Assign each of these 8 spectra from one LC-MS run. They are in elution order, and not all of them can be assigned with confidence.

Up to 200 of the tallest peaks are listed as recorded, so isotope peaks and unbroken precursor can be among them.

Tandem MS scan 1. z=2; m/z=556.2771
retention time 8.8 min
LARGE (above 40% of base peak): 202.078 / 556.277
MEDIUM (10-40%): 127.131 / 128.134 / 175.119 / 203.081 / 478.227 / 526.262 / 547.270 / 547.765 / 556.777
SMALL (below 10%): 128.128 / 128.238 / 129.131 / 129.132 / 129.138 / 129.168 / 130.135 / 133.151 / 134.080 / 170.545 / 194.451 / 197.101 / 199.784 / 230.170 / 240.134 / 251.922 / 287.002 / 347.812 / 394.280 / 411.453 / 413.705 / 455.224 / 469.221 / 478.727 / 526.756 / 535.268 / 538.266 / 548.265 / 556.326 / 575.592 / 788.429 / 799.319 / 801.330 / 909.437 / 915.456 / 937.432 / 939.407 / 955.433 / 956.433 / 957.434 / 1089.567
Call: not identified

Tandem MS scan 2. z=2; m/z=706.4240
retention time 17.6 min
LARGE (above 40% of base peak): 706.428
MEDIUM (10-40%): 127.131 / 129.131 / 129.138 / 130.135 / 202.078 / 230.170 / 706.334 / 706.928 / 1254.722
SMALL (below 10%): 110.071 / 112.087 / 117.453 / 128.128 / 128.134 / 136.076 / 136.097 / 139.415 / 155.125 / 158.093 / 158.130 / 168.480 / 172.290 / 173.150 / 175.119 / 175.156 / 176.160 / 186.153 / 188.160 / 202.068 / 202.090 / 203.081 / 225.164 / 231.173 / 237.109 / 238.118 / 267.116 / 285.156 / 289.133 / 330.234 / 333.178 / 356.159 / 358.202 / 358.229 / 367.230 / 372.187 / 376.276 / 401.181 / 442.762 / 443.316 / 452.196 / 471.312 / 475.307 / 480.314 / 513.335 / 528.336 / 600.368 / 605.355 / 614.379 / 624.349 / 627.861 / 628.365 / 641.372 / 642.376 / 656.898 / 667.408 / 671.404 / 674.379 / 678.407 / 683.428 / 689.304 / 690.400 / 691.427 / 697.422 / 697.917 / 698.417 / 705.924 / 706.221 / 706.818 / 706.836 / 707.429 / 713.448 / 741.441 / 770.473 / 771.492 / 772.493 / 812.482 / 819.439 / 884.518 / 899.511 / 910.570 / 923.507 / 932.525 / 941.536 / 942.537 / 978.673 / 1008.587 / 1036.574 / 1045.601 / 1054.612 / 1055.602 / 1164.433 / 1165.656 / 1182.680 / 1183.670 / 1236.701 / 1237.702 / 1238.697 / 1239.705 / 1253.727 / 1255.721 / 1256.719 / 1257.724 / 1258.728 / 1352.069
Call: (tmt)-QIGNVASHK(tmt) (firm, 99%)
Modifications: a TMT 6/10/11-plex tag on the N-terminus and a TMT 6/10/11-plex tag on K9; Mass error: -1.0 ppm; Explained intensity: 67%; Bond coverage: 8 of 8
Peak labels: H immonium 110.07, reporter 127.13, reporter 128.13, reporter 128.13, reporter 129.13, reporter 129.14, reporter 130.14, whole tag 230.17, whole tag isotope 231.17, int IGN 285.16, a1 330.23, b1 358.23, int NVAS 372.19, y1 376.28, y6++ 442.76, a2 443.32, b2 471.31, y2 513.34, b3 528.34, y3 600.37, a4 614.38, b4 642.38, y4 671.40, precursor-H2O++ 697.42, precursor-NH3++ 697.92, precursor-NH3++ isotope 698.42, precursor++ 706.43, precursor++ isotope 706.93, precursor++ 2nd isotope 707.43, a5 713.45, b5 741.44, y5 770.47, b6 812.48, y6 884.52, b7 899.51, y7 941.54, y7 isotope 942.54, b8 1036.57, y8 1054.61

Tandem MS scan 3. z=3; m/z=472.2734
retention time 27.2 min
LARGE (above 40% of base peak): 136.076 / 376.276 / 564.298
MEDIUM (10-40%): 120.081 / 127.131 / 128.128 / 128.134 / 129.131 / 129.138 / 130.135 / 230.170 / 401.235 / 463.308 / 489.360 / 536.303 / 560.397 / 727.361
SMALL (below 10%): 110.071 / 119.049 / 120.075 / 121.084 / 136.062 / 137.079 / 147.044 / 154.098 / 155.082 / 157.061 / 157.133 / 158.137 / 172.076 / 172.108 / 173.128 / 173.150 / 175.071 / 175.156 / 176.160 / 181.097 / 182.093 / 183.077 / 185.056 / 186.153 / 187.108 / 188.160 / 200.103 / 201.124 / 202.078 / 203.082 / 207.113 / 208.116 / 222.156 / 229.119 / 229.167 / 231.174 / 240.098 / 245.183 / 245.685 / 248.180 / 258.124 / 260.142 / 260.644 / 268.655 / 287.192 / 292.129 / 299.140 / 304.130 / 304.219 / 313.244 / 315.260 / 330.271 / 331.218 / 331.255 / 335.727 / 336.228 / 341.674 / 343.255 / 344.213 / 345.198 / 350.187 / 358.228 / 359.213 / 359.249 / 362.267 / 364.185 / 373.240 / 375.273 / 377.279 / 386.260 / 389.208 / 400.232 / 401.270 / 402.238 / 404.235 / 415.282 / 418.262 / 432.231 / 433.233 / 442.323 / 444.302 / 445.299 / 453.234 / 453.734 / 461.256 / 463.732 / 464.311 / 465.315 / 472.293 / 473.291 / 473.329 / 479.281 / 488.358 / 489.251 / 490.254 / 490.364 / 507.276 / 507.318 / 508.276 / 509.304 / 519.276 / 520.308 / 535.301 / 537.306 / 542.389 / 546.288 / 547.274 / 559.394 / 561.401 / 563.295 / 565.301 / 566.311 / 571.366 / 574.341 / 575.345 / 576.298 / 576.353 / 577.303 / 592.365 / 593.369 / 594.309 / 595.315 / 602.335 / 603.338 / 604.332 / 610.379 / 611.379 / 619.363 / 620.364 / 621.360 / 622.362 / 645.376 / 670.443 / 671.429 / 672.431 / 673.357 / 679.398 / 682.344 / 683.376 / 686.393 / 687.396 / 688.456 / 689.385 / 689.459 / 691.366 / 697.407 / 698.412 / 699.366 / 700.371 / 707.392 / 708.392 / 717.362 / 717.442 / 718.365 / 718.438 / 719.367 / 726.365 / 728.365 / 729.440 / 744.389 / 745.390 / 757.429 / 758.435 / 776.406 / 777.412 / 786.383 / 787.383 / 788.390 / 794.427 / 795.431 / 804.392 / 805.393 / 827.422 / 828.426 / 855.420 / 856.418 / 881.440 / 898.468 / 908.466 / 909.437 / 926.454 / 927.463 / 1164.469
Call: (tmt)-GNYYQALK(tmt) (good, 95%)
Modifications: a TMT 6/10/11-plex tag on the N-terminus and a TMT 6/10/11-plex tag on K8; Mass error: -2.7 ppm; Explained intensity: 72%; Bond coverage: 7 of 7
Peak labels: reporter 127.13, reporter 128.13, reporter 128.13, reporter 129.13, reporter 129.14, reporter 130.14, Y immonium 136.08, Y immonium isotope 137.08, int QA-CO 172.11, int QA 200.10, whole tag 230.17, whole tag isotope 231.17, y2++ 245.18, y2++ isotope 245.69, b1 287.19, int YQ 292.13, y1-NH3 359.25, a2 373.24, y1 376.28, y1 isotope 377.28, b2 401.24, b2 isotope 402.24, y2 489.36, y2 isotope 490.36, a3 536.30, a3 isotope 537.31, y3-H2O 542.39, b3-H2O 546.29, b3-NH3 547.27, y3 560.40, y3 isotope 561.40, b3 564.30, b3 isotope 565.30, y4-H2O 670.44, y4-NH3 671.43, y4-NH3 isotope 672.43, y4 688.46, y4 isotope 689.46, a4 699.37, a4 isotope 700.37, b4 727.36, b4 isotope 728.37, a5 827.42, a5 isotope 828.43, b5 855.42, b5 isotope 856.42, a6 898.47, b6-NH3 909.44, b6 926.45, b6 isotope 927.46

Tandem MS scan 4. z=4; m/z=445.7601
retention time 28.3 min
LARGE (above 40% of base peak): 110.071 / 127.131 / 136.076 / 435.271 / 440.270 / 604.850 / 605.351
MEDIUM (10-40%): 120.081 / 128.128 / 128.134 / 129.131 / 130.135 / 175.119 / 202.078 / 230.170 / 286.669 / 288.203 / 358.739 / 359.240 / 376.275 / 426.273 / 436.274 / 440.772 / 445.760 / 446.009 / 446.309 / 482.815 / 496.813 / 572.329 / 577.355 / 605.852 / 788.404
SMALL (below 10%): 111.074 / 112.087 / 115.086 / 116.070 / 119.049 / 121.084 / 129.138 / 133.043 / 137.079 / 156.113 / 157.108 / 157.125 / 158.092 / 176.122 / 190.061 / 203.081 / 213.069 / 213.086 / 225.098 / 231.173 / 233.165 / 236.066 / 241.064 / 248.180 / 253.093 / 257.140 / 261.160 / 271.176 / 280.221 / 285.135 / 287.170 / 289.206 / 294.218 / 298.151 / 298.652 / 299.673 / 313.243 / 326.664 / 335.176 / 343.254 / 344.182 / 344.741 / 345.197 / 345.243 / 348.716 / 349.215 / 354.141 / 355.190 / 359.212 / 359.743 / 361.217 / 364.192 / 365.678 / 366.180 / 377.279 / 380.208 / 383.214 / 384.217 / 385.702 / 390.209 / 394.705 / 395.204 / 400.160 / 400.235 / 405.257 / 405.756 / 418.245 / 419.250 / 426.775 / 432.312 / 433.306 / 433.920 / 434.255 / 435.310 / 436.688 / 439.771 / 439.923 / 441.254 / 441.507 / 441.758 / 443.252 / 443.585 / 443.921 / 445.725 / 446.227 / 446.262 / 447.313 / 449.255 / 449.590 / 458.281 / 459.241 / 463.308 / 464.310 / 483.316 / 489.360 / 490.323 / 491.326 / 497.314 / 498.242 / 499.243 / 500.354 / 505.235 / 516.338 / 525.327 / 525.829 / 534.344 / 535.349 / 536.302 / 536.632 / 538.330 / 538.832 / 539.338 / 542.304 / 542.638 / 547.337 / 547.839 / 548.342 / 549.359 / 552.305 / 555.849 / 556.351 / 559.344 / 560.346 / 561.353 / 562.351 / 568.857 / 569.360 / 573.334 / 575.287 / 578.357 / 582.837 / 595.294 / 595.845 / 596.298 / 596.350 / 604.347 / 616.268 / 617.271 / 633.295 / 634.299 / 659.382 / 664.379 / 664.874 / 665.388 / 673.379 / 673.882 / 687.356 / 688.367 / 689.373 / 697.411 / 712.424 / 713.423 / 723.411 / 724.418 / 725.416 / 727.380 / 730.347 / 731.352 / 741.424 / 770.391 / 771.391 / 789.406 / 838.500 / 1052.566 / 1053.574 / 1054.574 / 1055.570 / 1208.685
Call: (tmt)-K(tmt)EYITDHFIR (firm, 98%)
Modifications: a TMT 6/10/11-plex tag on the N-terminus and a TMT 6/10/11-plex tag on K1; Mass error: +1.6 ppm; Explained intensity: 69%; Bond coverage: 9 of 9
Peak labels: H immonium 110.07, H immonium isotope 111.07, R-NH3 immonium 112.09, F immonium 120.08, F immonium isotope 121.08, reporter 127.13, reporter 128.13, reporter 128.13, reporter 129.13, reporter 129.14, reporter 130.14, Y immonium 136.08, Y immonium isotope 137.08, y1-H2O 157.11, y1-NH3 158.09, y1 175.12, y1 isotope 176.12, int DH-CO 225.10, whole tag 230.17, whole tag isotope 231.17, int FI-CO 233.17, int DH 253.09, int HF-CO 257.14, int FI 261.16, y2-NH3 271.18, int HF 285.14, y4++ 286.67, y4++ isotope 287.17, y2 288.20, y2 isotope 289.21, b1++ 294.22, y5-H2O++ 335.18, y5++ 344.18, int TDH 354.14, b2++ 358.74, b2++ isotope 359.24, b2++ 2nd isotope 359.74, y6-H2O++ 385.70, y6++ 394.71, int DHF 400.16, y3-NH3 418.25, y3-NH3 isotope 419.25, y3 435.27, y3 isotope 436.27, b3++ 440.27, b3++ isotope 440.77, precursor-H2O++++ 441.25, precursor-NH3++++ 441.51, precursor-NH3++++ isotope 441.76, precursor++++ 445.76, precursor++++ isotope 446.01, precursor++++ 2nd isotope 446.26, b7+++ 449.26, b7+++ isotope 449.59, b4++ 496.81, b4++ isotope 497.31, b5-H2O++ 538.33, b5-H2O++ isotope 538.83, b5-H2O++ 2nd isotope 539.34, b5++ 547.34, b5++ isotope 547.84, b5++ 2nd isotope 548.34, y4 572.33, y4 isotope 573.33, b6-H2O++ 595.85, b6-H2O++ isotope 596.35, b6++ 604.85, b6++ isotope 605.35, b6++ 2nd isotope 605.85, b7-H2O++ 664.38, b7++ 673.38, b7++ isotope 673.88, y5 687.36, y6-H2O 770.39, y6-H2O isotope 771.39, y6 788.40, y6 isotope 789.41, b6 1208.69

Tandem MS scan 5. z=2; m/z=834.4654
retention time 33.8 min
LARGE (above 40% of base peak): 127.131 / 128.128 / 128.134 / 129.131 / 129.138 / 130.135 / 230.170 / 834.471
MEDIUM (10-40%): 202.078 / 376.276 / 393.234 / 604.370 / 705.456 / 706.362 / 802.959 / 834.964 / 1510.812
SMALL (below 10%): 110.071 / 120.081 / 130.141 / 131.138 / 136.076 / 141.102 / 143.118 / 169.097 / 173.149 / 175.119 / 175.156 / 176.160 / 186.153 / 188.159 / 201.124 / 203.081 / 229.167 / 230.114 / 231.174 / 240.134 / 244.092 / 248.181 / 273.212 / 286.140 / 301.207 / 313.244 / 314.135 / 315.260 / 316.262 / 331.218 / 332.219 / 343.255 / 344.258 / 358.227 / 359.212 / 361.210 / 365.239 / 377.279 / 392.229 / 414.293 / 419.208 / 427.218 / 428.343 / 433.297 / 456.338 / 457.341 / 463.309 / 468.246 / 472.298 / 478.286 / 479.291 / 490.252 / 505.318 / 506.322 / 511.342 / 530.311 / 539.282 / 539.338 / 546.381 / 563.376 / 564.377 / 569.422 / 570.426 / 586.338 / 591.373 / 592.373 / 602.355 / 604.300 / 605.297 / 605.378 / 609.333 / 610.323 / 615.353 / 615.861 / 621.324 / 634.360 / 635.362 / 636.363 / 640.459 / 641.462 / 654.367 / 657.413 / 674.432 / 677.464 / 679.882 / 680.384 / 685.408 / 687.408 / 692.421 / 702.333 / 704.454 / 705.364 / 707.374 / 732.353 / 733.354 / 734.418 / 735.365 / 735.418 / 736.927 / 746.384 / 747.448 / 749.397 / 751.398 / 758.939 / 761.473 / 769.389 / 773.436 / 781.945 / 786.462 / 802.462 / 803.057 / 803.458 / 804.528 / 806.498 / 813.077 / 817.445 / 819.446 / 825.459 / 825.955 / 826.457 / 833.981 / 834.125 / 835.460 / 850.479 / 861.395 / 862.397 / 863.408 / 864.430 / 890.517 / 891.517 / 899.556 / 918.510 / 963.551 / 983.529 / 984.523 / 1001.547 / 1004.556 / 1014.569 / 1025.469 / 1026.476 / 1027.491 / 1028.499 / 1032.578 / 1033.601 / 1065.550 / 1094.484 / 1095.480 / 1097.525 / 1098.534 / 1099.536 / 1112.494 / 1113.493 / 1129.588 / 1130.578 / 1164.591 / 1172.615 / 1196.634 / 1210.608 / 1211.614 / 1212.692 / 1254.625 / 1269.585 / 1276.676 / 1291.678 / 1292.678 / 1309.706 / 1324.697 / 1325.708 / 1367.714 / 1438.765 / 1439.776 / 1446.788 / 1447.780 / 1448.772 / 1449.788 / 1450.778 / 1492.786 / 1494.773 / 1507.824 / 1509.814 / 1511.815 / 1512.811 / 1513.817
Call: (tmt)-ELNVTLDDYK(tmt) (good, 90%)
Modifications: a TMT 6/10/11-plex tag on the N-terminus and a TMT 6/10/11-plex tag on K10; Mass error: -1.3 ppm; Explained intensity: 48%; Bond coverage: 9 of 9; Protein match: histidine kinase (EU348_17900, A0A411DRG7)
Peak labels: reporter 127.13, reporter 128.13, reporter 128.13, reporter 129.13, reporter 129.14, reporter 130.14, reporter 130.14, reporter 131.14, Y immonium 136.08, whole tag 230.17, whole tag isotope 231.17, a1 331.22, a1 isotope 332.22, b1 359.21, y1 376.28, y1 isotope 377.28, b2 472.30, y2 539.34, b3 586.34, y3 654.37, a4 657.41, b4 685.41, y4 769.39, b5 786.46, precursor-H2O++ 825.46, precursor-NH3++ 825.96, precursor-NH3++ isotope 826.46, precursor++ 834.47, b6 899.56, y6 983.53, y6 isotope 984.52, b7 1014.57, y7-NH3 1065.55, b8 1129.59, y8 1196.63, b9 1292.68, y9 1309.71

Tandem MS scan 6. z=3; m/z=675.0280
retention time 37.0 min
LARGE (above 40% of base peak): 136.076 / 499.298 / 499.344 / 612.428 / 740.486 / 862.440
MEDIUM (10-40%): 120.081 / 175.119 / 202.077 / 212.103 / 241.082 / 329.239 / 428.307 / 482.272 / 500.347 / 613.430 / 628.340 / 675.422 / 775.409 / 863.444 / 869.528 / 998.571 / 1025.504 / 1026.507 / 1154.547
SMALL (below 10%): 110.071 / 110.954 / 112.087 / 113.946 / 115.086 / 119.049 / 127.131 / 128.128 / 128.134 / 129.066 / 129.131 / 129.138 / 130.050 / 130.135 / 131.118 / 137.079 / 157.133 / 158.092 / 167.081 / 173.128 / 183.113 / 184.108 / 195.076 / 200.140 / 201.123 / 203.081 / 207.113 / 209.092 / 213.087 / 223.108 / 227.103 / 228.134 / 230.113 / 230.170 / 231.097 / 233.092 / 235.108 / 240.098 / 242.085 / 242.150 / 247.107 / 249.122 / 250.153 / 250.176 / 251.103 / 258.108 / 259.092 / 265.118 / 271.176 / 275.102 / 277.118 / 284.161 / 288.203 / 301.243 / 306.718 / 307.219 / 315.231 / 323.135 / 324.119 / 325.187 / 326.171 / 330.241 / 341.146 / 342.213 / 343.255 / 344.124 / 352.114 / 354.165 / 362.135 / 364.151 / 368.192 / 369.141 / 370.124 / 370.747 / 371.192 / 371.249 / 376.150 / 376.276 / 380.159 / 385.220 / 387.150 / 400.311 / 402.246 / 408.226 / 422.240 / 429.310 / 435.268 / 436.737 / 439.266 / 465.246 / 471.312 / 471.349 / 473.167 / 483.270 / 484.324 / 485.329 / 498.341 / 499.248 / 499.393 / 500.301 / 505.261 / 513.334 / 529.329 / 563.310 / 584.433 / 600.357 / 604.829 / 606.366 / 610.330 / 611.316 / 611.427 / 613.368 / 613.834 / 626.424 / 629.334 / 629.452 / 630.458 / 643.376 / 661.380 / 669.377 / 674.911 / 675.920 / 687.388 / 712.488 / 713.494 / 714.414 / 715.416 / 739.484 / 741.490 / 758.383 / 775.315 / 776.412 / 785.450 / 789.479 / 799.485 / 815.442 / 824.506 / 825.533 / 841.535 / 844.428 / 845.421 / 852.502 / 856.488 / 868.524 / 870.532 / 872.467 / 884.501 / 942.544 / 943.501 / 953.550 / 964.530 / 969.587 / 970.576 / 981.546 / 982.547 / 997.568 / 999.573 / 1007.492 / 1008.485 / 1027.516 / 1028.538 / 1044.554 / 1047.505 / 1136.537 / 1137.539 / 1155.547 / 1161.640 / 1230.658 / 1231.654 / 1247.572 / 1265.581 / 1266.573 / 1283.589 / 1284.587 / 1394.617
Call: (tmt)-VVALQEEYSFEPNLR (firm, 99%)
Modifications: a TMT 6/10/11-plex tag on the N-terminus; Mass error: -0.2 ppm; Explained intensity: 83%; Bond coverage: 14 of 14
Peak labels: R-NH3 immonium 112.09, F immonium 120.08, reporter 127.13, reporter 128.13, reporter 128.13, reporter 129.13, reporter 129.14, reporter 130.14, Y immonium 136.08, Y immonium isotope 137.08, y1-NH3 158.09, y1 175.12, int PN-CO 184.11, int NL-CO 200.14, int SF-CO 207.11, int EP-H2O 209.09, int PN 212.10, int YS-CO 223.11, int EP 227.10, int NL 228.13, int QE-CO 230.11, whole tag 230.17, int EE-CO 231.10, int YS-H2O 233.09, int SF 235.11, int QE-H2O 240.10, int EE-H2O 241.08, int EE-H2O isotope 242.09, int LQ 242.15, int FE-CO 249.12, y4++ 250.15, int YS 251.10, int QE 258.11, int EE 259.09, y2-NH3 271.18, int FE 277.12, y2 288.20, a1 301.24, int EPN-H2O 323.14, int PNL 325.19, b1 329.24, b1 isotope 330.24, int EPN 341.15, int SFE 364.15, int QEE-H2O 369.14, int LQE 371.19, y3-NH3 385.22, int QEE 387.15, a2 400.31, y3 402.25, b2 428.31, b2 isotope 429.31, a3 471.35, y4-NH3 482.27, y4-NH3 isotope 483.27, y4 499.30, b3 499.34, y4 isotope 500.30, b3 isotope 500.35, a4 584.43, y5-H2O 610.33, y5-NH3 611.32, b4 612.43, b4 isotope 613.43, y5 628.34, a5 712.49, a5 isotope 713.49, b5 740.49, b5 isotope 741.49, y6-NH3 758.38, y6 775.41, y6 isotope 776.41, a6 841.54, y7-H2O 844.43, y7-NH3 845.42, b6-NH3 852.50, y7 862.44, y7 isotope 863.44, b6 869.53, b6 isotope 870.53, a7 970.58, b7-NH3 981.55, b7-NH3 isotope 982.55, b7 998.57, b7 isotope 999.57, y8-H2O 1007.49, y8 1025.50, y8 isotope 1026.51, y8 2nd isotope 1027.52, y9-H2O 1136.54, y9-H2O isotope 1137.54, y9 1154.55, y9 isotope 1155.55, b8 1161.64, b9-H2O 1230.66, b9-H2O isotope 1231.65, y10-H2O 1265.58, y10-H2O isotope 1266.57, y10 1283.59, y10 isotope 1284.59, y11-NH3 1394.62

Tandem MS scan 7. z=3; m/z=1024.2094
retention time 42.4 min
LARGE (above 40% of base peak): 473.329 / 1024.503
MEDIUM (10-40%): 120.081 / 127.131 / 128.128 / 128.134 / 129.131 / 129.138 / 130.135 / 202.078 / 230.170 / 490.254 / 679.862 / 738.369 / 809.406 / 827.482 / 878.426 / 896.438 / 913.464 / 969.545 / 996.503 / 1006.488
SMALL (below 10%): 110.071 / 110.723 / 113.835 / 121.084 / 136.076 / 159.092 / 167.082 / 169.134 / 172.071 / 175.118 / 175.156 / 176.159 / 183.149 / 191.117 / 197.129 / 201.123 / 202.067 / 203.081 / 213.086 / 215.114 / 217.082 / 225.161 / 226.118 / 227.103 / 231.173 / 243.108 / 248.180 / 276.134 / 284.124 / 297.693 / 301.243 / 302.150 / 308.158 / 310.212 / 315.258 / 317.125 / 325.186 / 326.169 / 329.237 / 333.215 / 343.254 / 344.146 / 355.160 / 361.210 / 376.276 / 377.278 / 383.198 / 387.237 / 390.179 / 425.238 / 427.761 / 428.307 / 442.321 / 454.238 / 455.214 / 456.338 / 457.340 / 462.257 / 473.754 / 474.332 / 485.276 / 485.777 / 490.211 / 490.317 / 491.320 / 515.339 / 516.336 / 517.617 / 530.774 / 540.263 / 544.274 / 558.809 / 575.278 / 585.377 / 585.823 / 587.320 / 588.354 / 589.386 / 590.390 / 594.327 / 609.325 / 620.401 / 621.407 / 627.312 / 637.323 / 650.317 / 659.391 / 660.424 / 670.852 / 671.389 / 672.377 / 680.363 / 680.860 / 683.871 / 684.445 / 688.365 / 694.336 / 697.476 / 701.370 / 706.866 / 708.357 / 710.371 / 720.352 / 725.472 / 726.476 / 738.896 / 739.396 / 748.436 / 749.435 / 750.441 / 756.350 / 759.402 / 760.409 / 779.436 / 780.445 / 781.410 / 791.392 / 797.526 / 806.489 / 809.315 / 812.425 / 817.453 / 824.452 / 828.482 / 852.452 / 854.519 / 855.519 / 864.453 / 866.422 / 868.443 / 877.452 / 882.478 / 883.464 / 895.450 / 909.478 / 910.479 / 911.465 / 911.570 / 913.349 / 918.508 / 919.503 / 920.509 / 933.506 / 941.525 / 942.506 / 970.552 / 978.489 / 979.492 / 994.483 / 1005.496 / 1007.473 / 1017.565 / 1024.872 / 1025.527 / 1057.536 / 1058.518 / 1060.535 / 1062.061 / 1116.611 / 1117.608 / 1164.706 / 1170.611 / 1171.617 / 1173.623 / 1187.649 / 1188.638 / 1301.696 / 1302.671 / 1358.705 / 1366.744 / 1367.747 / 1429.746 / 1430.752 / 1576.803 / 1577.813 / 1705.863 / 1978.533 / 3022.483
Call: (tmt)-VVSPLEDFANGAFQPVLDDPAADPK(tmt) (firm, 99%)
Modifications: a TMT 6/10/11-plex tag on the N-terminus and a TMT 6/10/11-plex tag on K25; Mass error: -0.0 ppm; Explained intensity: 36%; Bond coverage: 21 of 24; Protein match: oxoglutarate dehydrogenase (succinyl-transferring) (EU348_07545, A0A411DKZ5)
Peak labels: F immonium 120.08, F immonium isotope 121.08, reporter 127.13, reporter 128.13, reporter 128.13, reporter 129.13, reporter 129.14, reporter 130.14, whole tag 230.17, whole tag isotope 231.17, int ANG 243.11, int GAF 276.13, int DPA 284.12, a1 301.24, int PVL 310.21, int QPV 325.19, b1 329.24, int LDD 344.15, int DPAA 355.16, y1 376.28, y1 isotope 377.28, int FANG 390.18, int PVLD 425.24, b2 428.31, int PLED 455.21, y2 473.33, y2 isotope 474.33, b3 515.34, int PVLDD 540.26, y3 588.35, y4 659.39, y11++ 683.87, a5 697.48, b5 725.47, b5 isotope 726.48, y12-H2O++ 738.90, y12-NH3++ 739.40, y13-H2O++ 812.43, y6 827.48, y6 isotope 828.48, b6 854.52, b6 isotope 855.52, y7 942.51, b7 969.55, b7 isotope 970.55, y8 1057.54, b8 1116.61, b8 isotope 1117.61, y9 1170.61, y9 isotope 1171.62, b9 1187.65, b10 1301.70, b11 1358.71, y11 1366.74, y11 isotope 1367.75, b12 1429.75, b12 isotope 1430.75, b13 1576.80, b13 isotope 1577.81

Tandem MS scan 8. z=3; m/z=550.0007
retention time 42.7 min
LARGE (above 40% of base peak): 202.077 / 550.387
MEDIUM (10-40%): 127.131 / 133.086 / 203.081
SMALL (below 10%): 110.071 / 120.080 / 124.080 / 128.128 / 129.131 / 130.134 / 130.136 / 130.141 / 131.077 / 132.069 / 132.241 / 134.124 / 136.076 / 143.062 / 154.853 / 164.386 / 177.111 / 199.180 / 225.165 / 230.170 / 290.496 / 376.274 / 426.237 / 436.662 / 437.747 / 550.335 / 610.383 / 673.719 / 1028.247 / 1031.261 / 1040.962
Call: unassigned

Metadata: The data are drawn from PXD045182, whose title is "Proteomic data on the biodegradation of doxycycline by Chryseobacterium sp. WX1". Sample species: Chryseobacterium sp. P567. Recorded for this sample: strain: WX1; material: cells; time: 24 h; medium: doxycycline degradation medium. The peptides come from proteins digested with trypsin. Precursors were fragmented using HCD; instrument: Orbitrap Exploris 480.